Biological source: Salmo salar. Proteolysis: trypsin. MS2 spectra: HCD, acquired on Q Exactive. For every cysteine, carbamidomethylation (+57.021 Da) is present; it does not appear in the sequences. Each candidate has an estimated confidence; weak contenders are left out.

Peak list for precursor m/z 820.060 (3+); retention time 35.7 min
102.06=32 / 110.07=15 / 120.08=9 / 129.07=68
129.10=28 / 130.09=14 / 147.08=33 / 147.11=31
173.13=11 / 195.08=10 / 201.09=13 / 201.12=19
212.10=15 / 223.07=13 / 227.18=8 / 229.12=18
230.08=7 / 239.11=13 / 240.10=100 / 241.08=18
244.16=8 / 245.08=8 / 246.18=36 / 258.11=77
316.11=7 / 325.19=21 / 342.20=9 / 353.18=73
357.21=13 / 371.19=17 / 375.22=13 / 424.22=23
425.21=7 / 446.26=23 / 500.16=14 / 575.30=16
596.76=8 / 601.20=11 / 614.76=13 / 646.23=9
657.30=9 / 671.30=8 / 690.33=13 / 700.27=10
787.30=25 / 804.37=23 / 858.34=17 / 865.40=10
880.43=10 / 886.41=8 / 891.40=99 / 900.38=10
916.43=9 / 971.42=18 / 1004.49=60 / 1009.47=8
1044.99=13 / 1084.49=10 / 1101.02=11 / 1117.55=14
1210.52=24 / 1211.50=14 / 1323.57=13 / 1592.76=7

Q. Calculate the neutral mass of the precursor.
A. 2457.158 Da. Working: subtract the proton mass 1.00728 from the m/z, then multiply by 3.

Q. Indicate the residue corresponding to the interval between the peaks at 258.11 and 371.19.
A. Subtraction gives 113.08, which matches the residue mass of leucine or isoleucine (L/I) (113.08).

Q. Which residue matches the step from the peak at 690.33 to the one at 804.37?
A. gap=114.04; residue=asparagine (N); residue mass=114.04

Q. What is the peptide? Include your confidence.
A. EQLASVTHSCDLLLSNDEAEVK (secure)

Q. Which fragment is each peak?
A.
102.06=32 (a1) / 110.07=15 (immonium H) / 120.08=9 (unknown) / 129.07=68 (unknown)
129.10=28 (y1-18) / 130.09=14 (y1-17) / 147.08=33 (unknown) / 147.11=31 (y1)
173.13=11 (int VT-28) / 195.08=10 (unknown) / 201.09=13 (int EA) / 201.12=19 (int VT)
212.10=15 (unknown) / 223.07=13 (unknown) / 227.18=8 (int LL) / 229.12=18 (int DL)
230.08=7 (int ND) / 239.11=13 (int TH) / 240.10=100 (b2-18) / 241.08=18 (b2-17)
244.16=8 (unknown) / 245.08=8 (int DE) / 246.18=36 (y2) / 258.11=77 (b2)
316.11=7 (int DEA) / 325.19=21 (unknown) / 342.20=9 (int DLL) / 353.18=73 (b3-18)
357.21=13 (y3-18) / 371.19=17 (b3) / 375.22=13 (y3) / 424.22=23 (b4-18)
425.21=7 (b4-17) / 446.26=23 (y4) / 500.16=14 (int HSCD) / 575.30=16 (y5)
596.76=8 (unknown) / 601.20=11 (unknown) / 614.76=13 (b11^2) / 646.23=9 (unknown)
657.30=9 (unknown) / 671.30=8 (b12^2) / 690.33=13 (y6) / 700.27=10 (unknown)
787.30=25 (unknown) / 804.37=23 (y7) / 858.34=17 (unknown) / 865.40=10 (y15^2)
880.43=10 (unknown) / 886.41=8 (unknown) / 891.40=99 (y8) / 900.38=10 (unknown)
916.43=9 (unknown) / 971.42=18 (unknown) / 1004.49=60 (y9) / 1009.47=8 (unknown)
1044.99=13 (unknown) / 1084.49=10 (unknown) / 1101.02=11 (y20^2) / 1117.55=14 (y10)
1210.52=24 (b11-18) / 1211.50=14 (b11-17) / 1323.57=13 (unknown) / 1592.76=7 (y14)

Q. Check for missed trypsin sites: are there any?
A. It has none.